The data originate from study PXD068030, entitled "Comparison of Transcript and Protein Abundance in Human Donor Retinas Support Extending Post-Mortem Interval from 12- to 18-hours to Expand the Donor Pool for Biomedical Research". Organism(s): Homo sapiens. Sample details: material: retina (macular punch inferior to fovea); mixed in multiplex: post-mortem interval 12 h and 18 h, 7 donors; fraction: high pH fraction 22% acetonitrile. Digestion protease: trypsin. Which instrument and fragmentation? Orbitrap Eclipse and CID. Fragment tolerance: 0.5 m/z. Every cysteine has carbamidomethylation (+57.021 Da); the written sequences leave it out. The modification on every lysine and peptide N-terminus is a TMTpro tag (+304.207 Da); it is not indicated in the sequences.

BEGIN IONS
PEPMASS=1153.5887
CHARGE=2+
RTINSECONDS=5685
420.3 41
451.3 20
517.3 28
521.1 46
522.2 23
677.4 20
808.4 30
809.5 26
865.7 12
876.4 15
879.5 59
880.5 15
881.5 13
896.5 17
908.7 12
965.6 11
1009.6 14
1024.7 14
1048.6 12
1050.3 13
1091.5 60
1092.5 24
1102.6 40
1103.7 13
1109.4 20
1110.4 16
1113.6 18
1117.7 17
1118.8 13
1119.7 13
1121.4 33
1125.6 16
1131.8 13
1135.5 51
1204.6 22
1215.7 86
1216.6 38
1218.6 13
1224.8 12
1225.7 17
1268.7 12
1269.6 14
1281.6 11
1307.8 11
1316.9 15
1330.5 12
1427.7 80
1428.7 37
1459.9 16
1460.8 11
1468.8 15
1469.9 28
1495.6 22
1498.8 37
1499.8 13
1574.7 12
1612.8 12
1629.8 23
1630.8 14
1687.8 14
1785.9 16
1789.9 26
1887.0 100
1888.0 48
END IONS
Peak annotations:
m/z 517.3: y5
m/z 876.4: y8
m/z 1102.6: y10
m/z 1215.7: y11
m/z 1427.7: y13
m/z 1498.8: y14
m/z 1629.8: y15
m/z 1887.0: y18
m/z 420.3: b1
m/z 677.4: b4
m/z 808.4: b5
m/z 879.5: b6
m/z 1091.5: b8
m/z 1204.6: b9
m/z 1789.9: b14
m/z 1612.8: y15-NH3
m/z 880.5: b6 13C
m/z 1092.5: b8 13C
m/z 1103.7: y10 13C
m/z 1216.6: y11 13C
m/z 1428.7: y13 13C
m/z 1499.8: y14 13C
m/z 1630.8: y15 13C
m/z 1888.0: y18 13C
Possible peptides:
* N(deam)GTVMAPDLPEMLDLAGTR (confidence 0.98)
Modifications: deamidation on N1
Elemental formula: C92[13C]7H165N23[15N]2O33S2
Theoretical neutral mass: 2305.1619 Da
Share of listed intensity explained: 56%
From protein: Microtubule-associated protein 2 (MAP2, P11137)
Organism: Homo sapiens